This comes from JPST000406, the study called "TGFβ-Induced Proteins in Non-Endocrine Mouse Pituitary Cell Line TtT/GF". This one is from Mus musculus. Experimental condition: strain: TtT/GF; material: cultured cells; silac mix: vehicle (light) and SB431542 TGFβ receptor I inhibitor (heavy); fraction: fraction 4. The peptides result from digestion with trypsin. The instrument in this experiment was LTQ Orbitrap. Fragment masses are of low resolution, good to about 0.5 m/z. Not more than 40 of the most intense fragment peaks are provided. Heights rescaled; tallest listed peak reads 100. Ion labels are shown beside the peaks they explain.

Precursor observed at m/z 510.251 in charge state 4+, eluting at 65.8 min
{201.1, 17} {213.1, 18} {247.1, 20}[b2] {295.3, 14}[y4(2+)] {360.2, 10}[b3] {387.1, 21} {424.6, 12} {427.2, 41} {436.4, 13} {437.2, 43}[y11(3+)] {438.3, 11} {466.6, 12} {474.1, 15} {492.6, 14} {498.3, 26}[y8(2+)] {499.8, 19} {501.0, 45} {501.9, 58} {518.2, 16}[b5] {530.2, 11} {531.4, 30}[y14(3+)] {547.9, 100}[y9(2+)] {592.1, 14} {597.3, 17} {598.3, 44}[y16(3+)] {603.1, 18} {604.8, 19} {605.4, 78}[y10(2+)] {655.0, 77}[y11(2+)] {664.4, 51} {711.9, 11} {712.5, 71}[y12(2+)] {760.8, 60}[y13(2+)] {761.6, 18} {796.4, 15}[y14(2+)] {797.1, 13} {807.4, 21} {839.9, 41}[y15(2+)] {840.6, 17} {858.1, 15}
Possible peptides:
#1 MDISAPDVDVHGPDWHLK[Label:13C(6)] [99%]
Modified residues: a heavy SILAC label on K18; Calculated mass: 2036.9721 Da; Explained intensity: 55%; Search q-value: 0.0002; Protein match: AHNAK nucleoprotein (Ahnak, E9Q616); Species: Mus musculus